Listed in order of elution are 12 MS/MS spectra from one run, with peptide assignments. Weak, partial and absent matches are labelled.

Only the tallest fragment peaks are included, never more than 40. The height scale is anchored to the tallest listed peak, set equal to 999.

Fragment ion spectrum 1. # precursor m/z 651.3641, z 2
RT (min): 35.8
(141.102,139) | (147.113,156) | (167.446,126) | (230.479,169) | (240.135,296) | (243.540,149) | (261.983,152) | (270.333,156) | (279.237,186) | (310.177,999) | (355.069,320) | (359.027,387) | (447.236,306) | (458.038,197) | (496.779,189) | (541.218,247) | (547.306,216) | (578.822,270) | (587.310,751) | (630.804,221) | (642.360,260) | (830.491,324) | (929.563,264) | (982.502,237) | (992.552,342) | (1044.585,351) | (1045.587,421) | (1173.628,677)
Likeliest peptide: KEDVVK[Carbamidomethyl]VHYK
Est. probability: 0.70
Competing matches: something else - 0.30
Interpreted peaks:
147.113  y1
240.135  b2-18
310.177  y2
447.236  y3
496.779  b8^2+
642.360  precursor-18^2+
830.491  y6
929.563  y7
992.552  b8
1044.585  y8
1045.587  y8 M+1
1173.628  y9

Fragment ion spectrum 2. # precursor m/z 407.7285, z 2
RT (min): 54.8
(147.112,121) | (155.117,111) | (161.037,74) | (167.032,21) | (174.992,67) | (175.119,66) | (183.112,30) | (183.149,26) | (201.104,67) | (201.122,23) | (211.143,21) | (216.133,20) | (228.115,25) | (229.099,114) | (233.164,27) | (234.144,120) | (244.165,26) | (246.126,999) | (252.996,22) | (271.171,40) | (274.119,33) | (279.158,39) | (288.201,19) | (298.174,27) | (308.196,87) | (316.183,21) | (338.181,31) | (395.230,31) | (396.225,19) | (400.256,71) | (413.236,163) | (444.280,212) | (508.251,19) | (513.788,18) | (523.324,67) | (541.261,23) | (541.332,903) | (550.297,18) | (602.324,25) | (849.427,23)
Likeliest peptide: C[Carbamidomethyl]LPPISK
Est. probability: 0.90
Interpreted peaks:
147.112  y1
183.112  IS-18 internal
183.149  LP-28 internal
201.122  IS internal
211.143  LP internal
216.133  y2-18
234.144  y2
246.126  a2
271.171  y5^2+
274.119  b2
298.174  PIS internal
308.196  LPP internal
395.230  PPIS internal
444.280  y4
523.324  y5-18
541.332  y5

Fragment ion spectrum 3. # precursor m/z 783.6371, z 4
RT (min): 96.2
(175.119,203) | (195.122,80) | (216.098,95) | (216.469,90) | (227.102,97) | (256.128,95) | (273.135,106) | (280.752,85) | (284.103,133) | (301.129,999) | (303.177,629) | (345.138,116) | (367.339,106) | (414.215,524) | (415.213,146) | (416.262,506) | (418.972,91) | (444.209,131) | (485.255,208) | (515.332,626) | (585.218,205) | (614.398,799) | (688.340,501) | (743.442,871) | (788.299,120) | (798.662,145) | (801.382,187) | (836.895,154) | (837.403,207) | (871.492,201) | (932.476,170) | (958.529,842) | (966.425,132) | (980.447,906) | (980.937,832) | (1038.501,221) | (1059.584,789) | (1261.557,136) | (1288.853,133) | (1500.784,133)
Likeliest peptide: YHLAYANVK[Carbamidomethyl]EEPEAGDDITSQEVVLGAR
Est. probability: 0.70
Competing matches: something else - 0.30
Interpreted peaks:
175.119  y1
216.098  SQ internal
227.102  EP internal
273.135  a2
301.129  b2
303.177  y3
345.138  SQE internal
414.215  b3
416.262  y4
444.209  K[Carbamidomethyl]EE internal
485.255  b4
515.332  y5
585.218  PEAGDD internal
614.398  y6
688.340  b11^2+
743.442  y7
801.382  b13^2+
836.895  b14^2+
837.403  b14^2+ M+1
871.492  y8
932.476  b8
958.529  y9
980.447  b17^2+
1059.584  y10

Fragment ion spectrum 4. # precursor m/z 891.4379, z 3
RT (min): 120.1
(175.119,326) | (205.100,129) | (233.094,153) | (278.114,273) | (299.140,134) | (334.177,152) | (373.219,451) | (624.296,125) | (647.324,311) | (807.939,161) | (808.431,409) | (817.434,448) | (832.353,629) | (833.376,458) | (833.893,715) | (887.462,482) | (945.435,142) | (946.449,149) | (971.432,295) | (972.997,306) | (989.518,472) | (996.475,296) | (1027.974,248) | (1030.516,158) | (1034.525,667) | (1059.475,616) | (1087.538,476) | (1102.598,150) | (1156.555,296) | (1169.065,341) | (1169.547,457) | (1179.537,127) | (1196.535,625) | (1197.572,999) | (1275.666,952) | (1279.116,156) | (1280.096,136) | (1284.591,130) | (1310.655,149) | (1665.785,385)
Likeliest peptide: LGYYNDTNDNRELLTAGLGFNGPR as its M+2 isotope
Est. probability: 0.90
Interpreted peaks:
175.119  y1
334.177  b3
647.324  y6
807.939  y15^2+
817.434  y8
972.997  y18^2+
989.518  y10
1030.516  y19^2+
1087.538  y20^2+
1102.598  y11
1169.065  y21^2+
1279.116  y23^2+

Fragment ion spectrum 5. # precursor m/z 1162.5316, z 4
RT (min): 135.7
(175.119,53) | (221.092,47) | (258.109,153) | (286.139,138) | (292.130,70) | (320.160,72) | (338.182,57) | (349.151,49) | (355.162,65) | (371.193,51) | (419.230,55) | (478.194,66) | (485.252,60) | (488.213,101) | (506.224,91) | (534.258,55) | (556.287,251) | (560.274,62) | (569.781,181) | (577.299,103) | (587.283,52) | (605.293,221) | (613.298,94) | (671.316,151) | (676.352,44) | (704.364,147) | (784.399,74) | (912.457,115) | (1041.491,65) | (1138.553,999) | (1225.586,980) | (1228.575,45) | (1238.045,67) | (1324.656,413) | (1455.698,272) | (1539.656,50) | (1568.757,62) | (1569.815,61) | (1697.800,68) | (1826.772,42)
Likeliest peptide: ADVYGVVANDYDANDINRDDLYEGYQEIMVSPEQIDAFYR as its M+1 isotope
Est. probability: 0.85
Competing matches: something else - 0.15
Interpreted peaks:
175.119  y1
221.092  YG internal
258.109  QE internal
286.139  b3
292.130  YQ internal
320.160  VYG internal
338.182  y2
349.151  GYQ internal
355.162  PEQ internal
371.193  QEI internal
419.230  VYGV internal
478.194  EGYQ internal
485.252  y3
488.213  b5-18
506.224  b5
534.258  YQEI internal
556.287  y4
569.781  y9^2+
577.299  a6
587.283  b6-18
605.293  b6
613.298  y10^2+
671.316  y5
704.364  b7
784.399  y6
912.457  y7
1041.491  y8
1138.553  y9
1225.586  y10
1324.656  y11
1455.698  y12
1539.656  b27^2+

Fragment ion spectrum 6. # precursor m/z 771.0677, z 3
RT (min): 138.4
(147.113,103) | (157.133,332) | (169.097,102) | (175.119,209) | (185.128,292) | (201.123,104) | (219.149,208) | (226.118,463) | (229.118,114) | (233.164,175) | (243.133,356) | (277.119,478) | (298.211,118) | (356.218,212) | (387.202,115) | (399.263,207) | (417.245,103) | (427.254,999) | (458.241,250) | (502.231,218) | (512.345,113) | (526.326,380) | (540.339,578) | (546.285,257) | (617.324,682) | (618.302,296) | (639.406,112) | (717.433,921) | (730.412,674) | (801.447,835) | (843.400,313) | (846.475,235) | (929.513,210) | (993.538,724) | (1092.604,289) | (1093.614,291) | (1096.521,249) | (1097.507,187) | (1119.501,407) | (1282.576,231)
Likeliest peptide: FLQDNPQFEVVFEPAFAALK as its M+1 isotope
Est. probability: 0.90
Interpreted peaks:
147.113  y1
233.164  a2
387.202  PAFA internal
458.241  PAFAA internal
502.231  PQFE internal
717.433  y7
843.400  b7
846.475  y8
993.538  y9
1092.604  y10
1093.614  y10 M+1
1119.501  b9

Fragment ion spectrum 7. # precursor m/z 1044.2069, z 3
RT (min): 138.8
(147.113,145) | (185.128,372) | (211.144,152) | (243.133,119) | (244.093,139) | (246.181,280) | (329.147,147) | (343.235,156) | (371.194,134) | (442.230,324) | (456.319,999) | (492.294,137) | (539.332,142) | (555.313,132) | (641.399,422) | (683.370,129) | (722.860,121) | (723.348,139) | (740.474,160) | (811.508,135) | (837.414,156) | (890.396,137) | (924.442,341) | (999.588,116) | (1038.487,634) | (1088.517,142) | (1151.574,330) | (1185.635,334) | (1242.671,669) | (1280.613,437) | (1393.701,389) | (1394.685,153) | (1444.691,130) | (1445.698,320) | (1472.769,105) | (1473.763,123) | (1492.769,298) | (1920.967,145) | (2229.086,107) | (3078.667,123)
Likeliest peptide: LEQALGAEFEIN[Deamidated]EVLMVGGESTAVGQPLVK as its M+1 isotope
Est. probability: 0.70
Competing matches: LEQALGAEFEINEVLMVGGESTAVGQPLVK as its M+2 isotope - 0.15
Either deamidation, or the instrument picked a heavier isotope.
Interpreted peaks, taking the likeliest candidate:
147.113  y1
185.128  AL internal
211.144  PL internal
243.133  b2
244.093  GGE internal
246.181  y2
329.147  EQA internal
371.194  b3
442.230  b4
456.319  y4
555.313  b5
641.399  y6
683.370  b7
740.474  y7
811.508  y8
999.588  y10
1088.517  b10
1185.635  y12
1242.671  y13
1445.698  b13
1472.769  y15
1473.763  y15 M+1

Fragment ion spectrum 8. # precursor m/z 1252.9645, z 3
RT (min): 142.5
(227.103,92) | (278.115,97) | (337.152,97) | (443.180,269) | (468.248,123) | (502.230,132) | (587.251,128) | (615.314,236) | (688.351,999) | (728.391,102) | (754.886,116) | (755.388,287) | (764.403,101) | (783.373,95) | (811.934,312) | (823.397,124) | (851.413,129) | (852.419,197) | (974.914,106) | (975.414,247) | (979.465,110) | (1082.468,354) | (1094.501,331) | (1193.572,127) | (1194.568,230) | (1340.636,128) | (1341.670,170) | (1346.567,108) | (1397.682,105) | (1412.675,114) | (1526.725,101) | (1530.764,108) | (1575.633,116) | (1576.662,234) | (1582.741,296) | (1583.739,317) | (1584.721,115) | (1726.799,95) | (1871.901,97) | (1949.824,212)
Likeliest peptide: QPQYSPVKVEEQIIMIFAAGNAFVDQYPETDVK as its M+2 isotope
Est. probability: 0.85
Competing matches: something else - 0.15
Interpreted peaks:
227.103  PE internal
337.152  b3-17
443.180  PETD internal
587.251  b5-17
688.351  y6
754.886  b13-18^2+
755.388  b13-17^2+
783.373  b7-17
851.413  y7
852.419  y7 M+1
979.465  y8
1094.501  y9
1193.572  y10
1194.568  y10 M+1
1340.636  y11
1582.741  y14
1583.739  y14 M+1

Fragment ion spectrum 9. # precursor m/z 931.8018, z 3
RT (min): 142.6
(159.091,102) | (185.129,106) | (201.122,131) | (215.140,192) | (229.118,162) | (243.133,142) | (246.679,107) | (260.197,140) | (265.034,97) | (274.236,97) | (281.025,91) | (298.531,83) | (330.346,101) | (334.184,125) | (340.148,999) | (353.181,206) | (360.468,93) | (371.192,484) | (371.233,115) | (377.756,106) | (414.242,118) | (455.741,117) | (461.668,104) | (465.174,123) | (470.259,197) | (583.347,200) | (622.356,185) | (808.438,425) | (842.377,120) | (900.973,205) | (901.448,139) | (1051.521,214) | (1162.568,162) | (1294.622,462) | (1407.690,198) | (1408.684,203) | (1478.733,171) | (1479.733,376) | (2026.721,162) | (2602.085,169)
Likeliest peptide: ELQVIESMVGDIALDQDQWSFQIK as its M+1 isotope
Est. probability: 0.90
Interpreted peaks:
159.091  Imm-W
185.129  IA internal
201.122  DI-28 internal
215.140  a2
229.118  DI internal
243.133  b2
260.197  y2
353.181  b3-18
371.192  b3
371.233  y3-17
470.259  b4
583.347  b5
622.356  y5
808.438  y6
1051.521  y8
1162.568  y9-17
1294.622  y10
1407.690  y11
1408.684  y11 M+1
1478.733  y12
1479.733  y12 M+1

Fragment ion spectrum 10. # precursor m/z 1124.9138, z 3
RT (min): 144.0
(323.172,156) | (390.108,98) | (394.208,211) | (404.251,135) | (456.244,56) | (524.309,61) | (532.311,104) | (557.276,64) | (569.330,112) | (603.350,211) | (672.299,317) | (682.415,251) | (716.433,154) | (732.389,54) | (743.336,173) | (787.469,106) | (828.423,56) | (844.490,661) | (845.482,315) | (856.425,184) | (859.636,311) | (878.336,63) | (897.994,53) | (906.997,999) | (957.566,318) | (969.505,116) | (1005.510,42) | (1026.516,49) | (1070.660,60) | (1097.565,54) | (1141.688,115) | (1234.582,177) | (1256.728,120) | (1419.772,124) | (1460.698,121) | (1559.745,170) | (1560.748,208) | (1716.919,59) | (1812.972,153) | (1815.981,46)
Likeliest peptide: AGVDLLLYC[Carbamidomethyl]NDPEVPPQAYDAILGALAQGSLK as its M+1 isotope
Est. probability: 0.99
Interpreted peaks:
323.172  PPQ internal
390.108  C[Carbamidomethyl]ND internal
394.208  PPQA internal
404.251  y4
456.244  b5
532.311  y5
557.276  PPQAY internal
569.330  b6
603.350  y6
672.299  PPQAYD internal
682.415  b7
716.433  y7
787.469  y8
844.490  y9
845.482  b8
897.994  y18-18^2+
906.997  y18^2+
957.566  y10
1005.510  b9
1070.660  y11
1141.688  y12
1234.582  b11
1256.728  y13
1419.772  y14
1559.745  b14
1560.748  b14 M+1
1812.972  y18

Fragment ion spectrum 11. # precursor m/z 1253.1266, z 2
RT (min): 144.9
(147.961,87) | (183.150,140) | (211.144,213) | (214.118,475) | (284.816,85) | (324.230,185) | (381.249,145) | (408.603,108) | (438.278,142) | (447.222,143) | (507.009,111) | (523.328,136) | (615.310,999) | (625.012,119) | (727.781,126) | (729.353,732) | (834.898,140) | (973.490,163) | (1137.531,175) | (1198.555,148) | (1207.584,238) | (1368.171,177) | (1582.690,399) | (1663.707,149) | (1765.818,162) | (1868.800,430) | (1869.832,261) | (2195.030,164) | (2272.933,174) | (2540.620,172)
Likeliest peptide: VNVPLLGMVEN[Deamidated]MAYMINPANGEK
Est. probability: 0.80
Competing matches: VNVPLLGMVENMAYMINPANGEK as its M+1 isotope - 0.10
Either deamidation, or the instrument picked a heavier isotope.
Interpreted peaks, taking the likeliest candidate:
183.150  PL-28 internal
211.144  PL internal
214.118  b2
324.230  PLL internal
381.249  PLLG internal
447.222  y4
523.328  b5
615.310  y6
729.353  y7
973.490  y9
1207.584  y11
1582.690  y14
1869.832  y17

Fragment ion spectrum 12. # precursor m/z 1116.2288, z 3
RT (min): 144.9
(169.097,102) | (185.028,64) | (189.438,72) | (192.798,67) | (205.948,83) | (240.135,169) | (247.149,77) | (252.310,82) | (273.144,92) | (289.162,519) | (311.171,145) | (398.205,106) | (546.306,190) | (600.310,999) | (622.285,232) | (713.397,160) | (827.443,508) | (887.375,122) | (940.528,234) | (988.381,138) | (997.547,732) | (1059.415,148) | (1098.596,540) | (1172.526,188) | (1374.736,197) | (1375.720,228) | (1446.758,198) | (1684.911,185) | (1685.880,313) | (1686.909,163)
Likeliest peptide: VGEPEEM[Oxidation]AEAIAFLASPAAAYITGINLPVDGGR as its M+1 isotope
Est. probability: 0.90
Interpreted peaks:
169.097  PA internal
240.135  PAA internal
289.162  y3
311.171  PAAA internal
600.310  y6
713.397  y7
827.443  y8
940.528  y9
988.381  b9
997.547  y10
1059.415  b10
1098.596  y11
1172.526  b11
1374.736  y13
1684.911  y17

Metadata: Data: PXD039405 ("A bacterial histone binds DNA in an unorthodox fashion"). Conditions of this sample: organism: Bdellovibrio bacteriovorus; material: cells; extract: whole cell extract; method: Q Exactive, HCD, 120 min gradient. Digestion protease: trypsin. Precursors were fragmented using HCD.